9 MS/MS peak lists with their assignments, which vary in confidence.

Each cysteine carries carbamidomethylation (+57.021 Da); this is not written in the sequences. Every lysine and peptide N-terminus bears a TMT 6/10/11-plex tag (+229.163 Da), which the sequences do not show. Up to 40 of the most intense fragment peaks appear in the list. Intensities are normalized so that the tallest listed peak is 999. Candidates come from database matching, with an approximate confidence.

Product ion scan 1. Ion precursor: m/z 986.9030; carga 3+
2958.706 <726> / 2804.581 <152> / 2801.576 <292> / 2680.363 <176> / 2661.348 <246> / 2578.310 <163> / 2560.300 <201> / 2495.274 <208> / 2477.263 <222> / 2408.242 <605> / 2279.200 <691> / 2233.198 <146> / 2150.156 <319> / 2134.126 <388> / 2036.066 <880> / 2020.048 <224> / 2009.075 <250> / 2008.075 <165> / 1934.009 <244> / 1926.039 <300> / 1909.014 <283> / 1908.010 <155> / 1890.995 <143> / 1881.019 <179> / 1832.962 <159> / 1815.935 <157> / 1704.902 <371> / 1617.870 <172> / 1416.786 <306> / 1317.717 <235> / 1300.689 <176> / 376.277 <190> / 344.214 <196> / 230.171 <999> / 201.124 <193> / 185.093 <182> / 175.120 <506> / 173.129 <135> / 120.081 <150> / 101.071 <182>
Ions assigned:
mz,ion
376.277,y1 +K
344.214,b1 +N
2233.198,b13-NH3
2958.706,parent
120.081,imm F
230.171,cleaved tag
Putative IDs:
  NLNFDTTEEKLKEVFSK (confidence 0.60)
  another sequence or form (confidence 0.40)

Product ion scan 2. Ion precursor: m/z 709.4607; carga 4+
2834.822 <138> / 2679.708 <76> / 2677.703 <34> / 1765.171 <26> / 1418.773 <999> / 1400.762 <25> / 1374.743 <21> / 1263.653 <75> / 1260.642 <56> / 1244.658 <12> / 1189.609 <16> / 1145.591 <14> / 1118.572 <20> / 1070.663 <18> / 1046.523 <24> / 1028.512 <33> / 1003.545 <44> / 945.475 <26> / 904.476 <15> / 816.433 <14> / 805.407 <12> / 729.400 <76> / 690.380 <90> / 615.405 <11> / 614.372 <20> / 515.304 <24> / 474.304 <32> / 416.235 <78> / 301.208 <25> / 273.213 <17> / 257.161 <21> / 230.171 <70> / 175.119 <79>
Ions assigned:
mz,ion
615.405,y4
1765.171,y11
1070.663,b6
2834.822,parent
230.171,cleaved tag
Putative IDs:
  DISAPKPGPLKKAPAAK (confidence 0.60)
  another sequence or form (confidence 0.40)

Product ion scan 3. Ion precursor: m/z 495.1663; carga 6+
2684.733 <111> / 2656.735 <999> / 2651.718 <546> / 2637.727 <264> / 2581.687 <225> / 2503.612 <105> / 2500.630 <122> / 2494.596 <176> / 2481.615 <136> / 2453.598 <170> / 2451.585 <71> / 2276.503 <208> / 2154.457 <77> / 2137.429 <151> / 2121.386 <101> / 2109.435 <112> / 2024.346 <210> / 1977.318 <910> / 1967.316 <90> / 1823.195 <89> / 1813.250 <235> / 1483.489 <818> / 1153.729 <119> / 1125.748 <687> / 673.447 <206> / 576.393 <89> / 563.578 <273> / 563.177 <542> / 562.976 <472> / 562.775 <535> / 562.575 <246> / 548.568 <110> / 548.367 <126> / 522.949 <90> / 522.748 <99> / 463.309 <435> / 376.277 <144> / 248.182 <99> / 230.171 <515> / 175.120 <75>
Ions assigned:
mz,ion
376.277,y1 +K
463.309,y2 +S
576.393,y3 +I
673.447,y4 +P
1153.729,y8
1967.316,y11 +VKK
2453.598,y13 +KE
2637.727,y15 +LA
1813.250,b8
2024.346,b10 +PN
2137.429,b11 +L
2276.503,b12-NH3
2109.435,a11
1483.489,parent^2
230.171,cleaved tag
Putative IDs:
  VLAKEVKKPNLRPISK (confidence 0.99)

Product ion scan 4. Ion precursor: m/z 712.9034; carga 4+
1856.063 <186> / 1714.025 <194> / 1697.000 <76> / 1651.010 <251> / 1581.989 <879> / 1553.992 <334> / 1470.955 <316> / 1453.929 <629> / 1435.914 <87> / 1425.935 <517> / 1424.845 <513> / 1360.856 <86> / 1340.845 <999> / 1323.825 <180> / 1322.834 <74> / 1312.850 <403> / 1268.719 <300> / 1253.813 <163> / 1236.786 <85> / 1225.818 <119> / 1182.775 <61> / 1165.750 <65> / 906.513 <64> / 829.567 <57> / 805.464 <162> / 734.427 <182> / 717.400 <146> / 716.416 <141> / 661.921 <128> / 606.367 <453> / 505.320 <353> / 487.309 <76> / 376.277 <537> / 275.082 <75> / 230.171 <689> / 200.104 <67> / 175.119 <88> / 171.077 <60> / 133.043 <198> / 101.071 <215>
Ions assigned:
mz,ion
376.277,y1 +K
505.320,y2 +E
606.367,y3 +T
734.427,y4 +Q
805.464,y5 +A
906.513,y6 +T
1182.775,b6
1253.813,b7 +A
1340.845,b8 +S
1453.929,b9 +L
1581.989,b10 +Q
1856.063,b12 +CN
487.309,y2-H2O
716.416,y4-H2O
717.400,y4-NH3
1165.750,b6-NH3
1236.786,b7-NH3
1322.834,b8-H2O
1323.825,b8-NH3
661.921,b8-H2O^2
1435.914,b9-H2O
1225.818,a7
1312.850,a8
1425.935,a9
1553.992,a10
200.104,internal AQ
275.082,internal CN
101.071,imm Q
133.043,imm C(cam)
230.171,cleaved tag
Putative IDs:
  KQRPLTASLQCNSTAQTEK (confidence 0.99)

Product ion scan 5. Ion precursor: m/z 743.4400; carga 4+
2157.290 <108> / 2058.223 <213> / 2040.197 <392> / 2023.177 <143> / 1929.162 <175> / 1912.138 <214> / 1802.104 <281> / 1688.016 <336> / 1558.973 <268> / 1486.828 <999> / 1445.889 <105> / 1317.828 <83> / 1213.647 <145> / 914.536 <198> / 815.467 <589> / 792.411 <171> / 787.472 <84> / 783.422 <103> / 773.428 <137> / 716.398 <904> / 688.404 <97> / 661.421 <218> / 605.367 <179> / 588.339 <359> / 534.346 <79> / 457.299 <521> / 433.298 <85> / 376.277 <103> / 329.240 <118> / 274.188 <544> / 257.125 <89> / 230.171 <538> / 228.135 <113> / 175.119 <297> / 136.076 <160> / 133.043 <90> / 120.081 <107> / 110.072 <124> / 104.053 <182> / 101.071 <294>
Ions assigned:
mz,ion
175.119,y1 +R
661.421,y3 +KE
1317.828,y7
1445.889,y8 +Q
1558.973,y9 +L
1688.016,y10 +E
1929.162,y12 +QL
329.240,b1 +V
457.299,b2 +Q
588.339,b3 +M
716.398,b4 +Q
815.467,b5 +V
914.536,b6 +V
1912.138,y12-NH3
2040.197,y13-NH3
688.404,a4
787.472,a5
228.135,internal QV
257.125,internal QQ
101.071,imm Q
104.053,imm M
230.171,cleaved tag
Putative IDs:
  VQMQVVQQLELQLAKDKER (confidence 0.99)

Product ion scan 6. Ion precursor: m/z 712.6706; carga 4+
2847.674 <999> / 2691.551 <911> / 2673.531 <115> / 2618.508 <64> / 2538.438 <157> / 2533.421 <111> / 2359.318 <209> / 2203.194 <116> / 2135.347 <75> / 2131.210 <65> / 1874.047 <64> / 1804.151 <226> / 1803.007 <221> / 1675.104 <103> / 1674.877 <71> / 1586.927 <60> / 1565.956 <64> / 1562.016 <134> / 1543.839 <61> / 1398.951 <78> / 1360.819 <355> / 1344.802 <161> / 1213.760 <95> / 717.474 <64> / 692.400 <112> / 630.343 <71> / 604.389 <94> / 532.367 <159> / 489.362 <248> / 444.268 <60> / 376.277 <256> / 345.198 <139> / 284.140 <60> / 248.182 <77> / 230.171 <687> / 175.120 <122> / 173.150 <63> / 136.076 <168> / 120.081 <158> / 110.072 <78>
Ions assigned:
mz,ion
376.277,y1 +K
489.362,y2 +L
604.389,y3 +D
717.474,y4 +I
1565.956,y10
345.198,b1 +D
444.268,b2 +V
1543.839,b10
1674.877,b11 +M
2131.210,b13 +VK
2359.318,b15 +ID
2847.674,parent
692.400,internal NKGY
120.081,imm F
136.076,imm Y
230.171,cleaved tag
Putative IDs:
  DVFNKGYGFGMVKIDLK (confidence 0.99)

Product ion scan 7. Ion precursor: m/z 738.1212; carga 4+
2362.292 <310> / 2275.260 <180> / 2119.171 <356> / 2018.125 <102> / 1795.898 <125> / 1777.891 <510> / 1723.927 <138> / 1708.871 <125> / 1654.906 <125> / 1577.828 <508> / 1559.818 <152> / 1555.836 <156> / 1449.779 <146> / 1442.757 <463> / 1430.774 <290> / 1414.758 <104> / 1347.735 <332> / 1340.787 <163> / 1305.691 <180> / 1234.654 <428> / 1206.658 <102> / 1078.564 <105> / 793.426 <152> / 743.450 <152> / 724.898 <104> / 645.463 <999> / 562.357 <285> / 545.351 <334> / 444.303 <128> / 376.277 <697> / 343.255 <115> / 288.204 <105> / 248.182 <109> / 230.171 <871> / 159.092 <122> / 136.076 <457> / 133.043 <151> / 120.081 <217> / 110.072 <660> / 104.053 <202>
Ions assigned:
mz,ion
376.277,y1 +K
562.357,y2 +W
793.426,y4 +AC
1234.654,b7
1347.735,b8 +I
724.898,b9^2 +T
1577.828,b10 +E
1708.871,b11 +M
1795.898,b12 +S
1430.774,b9-H2O
1559.818,b10-H2O
1777.891,b12-H2O
1206.658,a7
104.053,imm M
133.043,imm C(cam)
159.092,imm W
230.171,cleaved tag
Putative IDs:
  EKGEATCITEMSVMMACWK (confidence 0.99)

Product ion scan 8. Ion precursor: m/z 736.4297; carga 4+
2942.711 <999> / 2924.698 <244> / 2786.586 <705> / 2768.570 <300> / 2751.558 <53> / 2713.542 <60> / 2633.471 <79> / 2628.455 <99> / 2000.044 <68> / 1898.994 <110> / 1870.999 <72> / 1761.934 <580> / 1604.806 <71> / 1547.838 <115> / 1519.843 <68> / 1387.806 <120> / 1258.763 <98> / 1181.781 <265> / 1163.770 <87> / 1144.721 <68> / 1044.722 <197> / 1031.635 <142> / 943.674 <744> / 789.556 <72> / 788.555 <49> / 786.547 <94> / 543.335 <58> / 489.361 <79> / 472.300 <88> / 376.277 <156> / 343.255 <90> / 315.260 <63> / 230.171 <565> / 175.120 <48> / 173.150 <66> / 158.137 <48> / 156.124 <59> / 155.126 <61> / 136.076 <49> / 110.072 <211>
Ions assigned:
mz,ion
376.277,y1 +K
489.361,y2 +L
943.674,y4 +PK
1044.722,y5 +T
1181.781,y6 +H
343.255,b1 +L
472.300,b2 +E
543.335,b3 +A
1031.635,b5 +MK
1144.721,b6 +L
1258.763,b7 +N
1387.806,b8 +E
1547.838,b9 +C
1761.934,b11 +VD
1898.994,b12 +H
2000.044,b13 +T
1163.770,y6-H2O
315.260,a1
1519.843,a9
1870.999,a12
2942.711,parent
110.072,imm H
230.171,cleaved tag
Putative IDs:
  LEAMKLNECVDHTPKLK (confidence 0.99)

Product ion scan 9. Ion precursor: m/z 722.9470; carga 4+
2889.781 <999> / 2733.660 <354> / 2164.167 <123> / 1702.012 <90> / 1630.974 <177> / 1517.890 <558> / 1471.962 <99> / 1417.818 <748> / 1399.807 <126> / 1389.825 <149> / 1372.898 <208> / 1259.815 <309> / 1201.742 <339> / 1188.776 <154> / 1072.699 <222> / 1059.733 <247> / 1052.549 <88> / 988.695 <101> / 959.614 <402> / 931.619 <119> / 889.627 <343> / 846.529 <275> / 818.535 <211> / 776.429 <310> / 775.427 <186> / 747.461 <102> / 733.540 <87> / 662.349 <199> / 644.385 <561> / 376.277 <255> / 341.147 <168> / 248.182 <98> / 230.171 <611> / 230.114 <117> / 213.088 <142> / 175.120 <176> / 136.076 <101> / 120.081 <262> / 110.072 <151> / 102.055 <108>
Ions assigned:
mz,ion
376.277,y1 +K
733.540,y2 +K
889.627,y4 +GV
988.695,y5 +V
1059.733,y6 +A
1188.776,y7 +E
1259.815,y8 +A
1372.898,y9 +I
1471.962,y10 +V
747.461,b2 +CK
846.529,b3 +V
959.614,b4 +I
1072.699,b5 +L
1201.742,b6 +E
1417.818,b8 +SE
1399.807,b8-H2O
818.535,a3
931.619,a4
1389.825,a8
102.055,imm E
230.171,cleaved tag
Putative IDs:
  CKVILESEVIAEAVGVKK (confidence 0.99)

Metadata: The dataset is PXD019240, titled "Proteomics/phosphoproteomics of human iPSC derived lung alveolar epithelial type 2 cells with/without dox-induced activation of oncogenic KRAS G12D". Derived from Homo sapiens. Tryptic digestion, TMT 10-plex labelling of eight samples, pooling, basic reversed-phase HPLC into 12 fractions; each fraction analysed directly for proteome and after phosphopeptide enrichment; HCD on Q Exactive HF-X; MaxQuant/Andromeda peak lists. Proteins were subjected to digestion with trypsin. Run on Q Exactive HF-X. Peaks come from MaxQuant's processed lists, in which most multiply charged fragments are given as 1+.